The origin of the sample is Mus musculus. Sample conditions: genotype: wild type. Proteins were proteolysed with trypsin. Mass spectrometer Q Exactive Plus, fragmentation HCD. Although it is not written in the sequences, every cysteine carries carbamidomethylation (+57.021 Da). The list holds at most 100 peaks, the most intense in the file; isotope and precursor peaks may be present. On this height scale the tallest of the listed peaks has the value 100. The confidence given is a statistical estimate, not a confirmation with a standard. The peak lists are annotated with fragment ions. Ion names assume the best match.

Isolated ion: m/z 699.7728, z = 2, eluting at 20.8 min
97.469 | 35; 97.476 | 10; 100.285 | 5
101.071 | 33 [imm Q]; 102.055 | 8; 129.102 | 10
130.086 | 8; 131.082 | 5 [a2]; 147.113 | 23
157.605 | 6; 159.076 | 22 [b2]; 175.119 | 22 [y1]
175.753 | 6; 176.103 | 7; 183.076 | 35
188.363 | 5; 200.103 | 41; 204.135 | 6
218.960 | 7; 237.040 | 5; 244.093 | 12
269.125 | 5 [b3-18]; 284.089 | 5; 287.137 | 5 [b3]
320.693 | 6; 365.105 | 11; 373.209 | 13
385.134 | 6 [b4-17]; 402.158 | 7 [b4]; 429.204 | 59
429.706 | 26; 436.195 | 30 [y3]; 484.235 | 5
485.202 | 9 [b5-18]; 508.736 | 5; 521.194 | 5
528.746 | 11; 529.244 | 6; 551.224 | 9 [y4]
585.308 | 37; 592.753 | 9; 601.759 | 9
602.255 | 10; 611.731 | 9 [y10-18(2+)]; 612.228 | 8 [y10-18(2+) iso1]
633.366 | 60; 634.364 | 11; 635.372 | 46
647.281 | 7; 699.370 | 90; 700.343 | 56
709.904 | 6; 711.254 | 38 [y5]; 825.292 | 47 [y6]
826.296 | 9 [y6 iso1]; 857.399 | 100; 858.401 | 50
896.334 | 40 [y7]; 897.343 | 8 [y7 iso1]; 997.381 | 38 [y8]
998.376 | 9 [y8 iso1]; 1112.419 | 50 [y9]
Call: TGQDTANCDTCR
Assignment confidence: confident
Modified residues: only the fixed ones
Monoisotopic mass: 1397.5300 Da
Precursor mass error: +0.8 ppm
Cleavages seen: 9 of 11
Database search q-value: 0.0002
From protein: Inhibitory synaptic factor 2A (Insyn2a, Q3USH1)
Protein positions: 391-402
Residues the ladder does not order: T1-G2, T10-C11